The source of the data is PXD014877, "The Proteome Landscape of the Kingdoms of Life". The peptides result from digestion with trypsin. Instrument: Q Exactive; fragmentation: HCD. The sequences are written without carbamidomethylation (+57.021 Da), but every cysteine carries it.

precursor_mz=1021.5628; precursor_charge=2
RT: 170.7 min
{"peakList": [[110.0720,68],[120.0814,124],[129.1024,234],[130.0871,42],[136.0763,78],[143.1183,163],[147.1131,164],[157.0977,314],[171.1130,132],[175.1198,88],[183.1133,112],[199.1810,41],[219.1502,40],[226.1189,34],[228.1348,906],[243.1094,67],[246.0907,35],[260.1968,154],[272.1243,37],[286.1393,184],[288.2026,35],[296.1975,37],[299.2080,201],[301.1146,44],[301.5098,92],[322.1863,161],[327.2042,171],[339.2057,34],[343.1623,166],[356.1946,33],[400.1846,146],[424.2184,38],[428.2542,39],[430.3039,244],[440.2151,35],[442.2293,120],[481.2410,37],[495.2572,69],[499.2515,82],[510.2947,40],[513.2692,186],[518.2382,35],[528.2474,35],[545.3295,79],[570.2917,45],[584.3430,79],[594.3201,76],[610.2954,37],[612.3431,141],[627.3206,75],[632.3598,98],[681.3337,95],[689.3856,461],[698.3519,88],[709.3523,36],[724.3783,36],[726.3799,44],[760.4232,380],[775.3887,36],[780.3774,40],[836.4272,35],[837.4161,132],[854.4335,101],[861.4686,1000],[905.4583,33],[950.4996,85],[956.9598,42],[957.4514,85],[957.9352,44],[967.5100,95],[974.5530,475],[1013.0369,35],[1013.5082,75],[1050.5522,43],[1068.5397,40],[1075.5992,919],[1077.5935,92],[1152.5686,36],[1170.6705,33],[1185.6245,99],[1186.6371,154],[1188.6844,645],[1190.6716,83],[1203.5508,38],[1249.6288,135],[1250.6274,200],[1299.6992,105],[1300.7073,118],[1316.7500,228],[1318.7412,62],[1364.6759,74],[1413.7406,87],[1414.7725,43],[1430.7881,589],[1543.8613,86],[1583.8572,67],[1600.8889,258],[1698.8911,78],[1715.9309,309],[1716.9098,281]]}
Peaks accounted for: a2 (129.1024), y1-NH3 (130.0871), internal-VA-CO (143.1183), y1 (147.1131), b2 (157.0977), internal-VA (171.1130), b3 (228.1348), internal-NQ (243.1094), y2 (260.1968), internal-VDG (272.1243), internal-AVD (286.1393), a4 (299.2080), b4 (327.2042), internal-AVDG (343.1623), internal-LNQ (356.1946), internal-DGLN (400.1846), b5-H2O (424.2184), y4 (430.3039), b5 (442.2293), b6-H2O (481.2410), b6 (499.2515), y5 (545.3295), a7 (584.3430), b7-H2O (594.3201), b7 (612.3431), y6 (632.3598), y7 (689.3856), b8-NH3 (709.3523), b8 (726.3799), y8 (760.4232), b9-H2O (836.4272), b9-NH3 (837.4161), b9 (854.4335), y9 (861.4686), b10-NH3 (950.4996), b10 (967.5100), y10 (974.5530), precursor-NH3++ (1013.0369), b11-H2O (1050.5522), y11 (1075.5992), y12-H2O (1170.6705), y12 (1188.6844), y13-NH3 (1299.6992), y13-NH3 isotope (1300.7073), y13 (1316.7500), y14-NH3 (1413.7406), y14 (1430.7881), y15 (1543.8613), y16-NH3 (1583.8572), y16 (1600.8889), y17-NH3 (1698.8911), y17 (1715.9309)
Best match: GVAVDGLNQLTITAGSDGLIK (99%)
Mods: none
Formula: C88H152N24O31
Mass error: +2.7 ppm
Matched intensity: 75%
Cleavages seen: 18 of 20
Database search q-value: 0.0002
Order not shown by the fragments: G1-V2, G18-L19